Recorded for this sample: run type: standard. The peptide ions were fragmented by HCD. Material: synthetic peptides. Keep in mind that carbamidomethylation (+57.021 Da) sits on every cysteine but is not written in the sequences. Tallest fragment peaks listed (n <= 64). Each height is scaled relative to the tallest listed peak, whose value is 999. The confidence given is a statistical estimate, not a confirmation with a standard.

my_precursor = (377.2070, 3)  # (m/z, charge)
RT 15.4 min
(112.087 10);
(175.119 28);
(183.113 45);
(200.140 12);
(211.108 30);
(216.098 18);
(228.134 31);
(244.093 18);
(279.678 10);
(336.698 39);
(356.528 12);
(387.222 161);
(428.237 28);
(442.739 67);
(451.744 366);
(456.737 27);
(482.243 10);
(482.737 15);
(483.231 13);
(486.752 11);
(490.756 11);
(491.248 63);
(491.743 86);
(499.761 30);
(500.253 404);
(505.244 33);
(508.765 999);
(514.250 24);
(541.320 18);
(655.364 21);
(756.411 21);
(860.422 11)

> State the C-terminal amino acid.
Residue: arginine (R).

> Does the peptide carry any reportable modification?
No modification to report.

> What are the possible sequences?
LNETNLNRR
Confidence in the match: secure

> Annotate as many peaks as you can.
m/z 175.12: y1
m/z 279.68: y4^2
m/z 336.70: y5^2
m/z 387.22: y6^2
m/z 451.74: y7^2
m/z 508.77: y8^2
m/z 228.13: b2
m/z 428.24: y3-NH3
m/z 541.32: y4-NH3
m/z 655.36: y5-NH3
m/z 756.41: y6-NH3
m/z 442.74: y7-H2O^2
m/z 499.76: y8-H2O^2
m/z 500.25: y8-NH3^2
m/z 211.11: b2-NH3
m/z 200.14: a2
m/z 216.10: int(TN)
m/z 244.09: int(NE)
m/z 112.09: imm(R-NH3)

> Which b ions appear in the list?
b2.

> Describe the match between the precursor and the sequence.
We calculate m/z 377.2073, so the error is -0.7 ppm.

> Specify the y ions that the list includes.
y1, y4, y5, y6, y7 and y8.

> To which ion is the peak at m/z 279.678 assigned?
mz=279.678; ion=y4^2; description=the last 4 residues (LNRR), charge 2+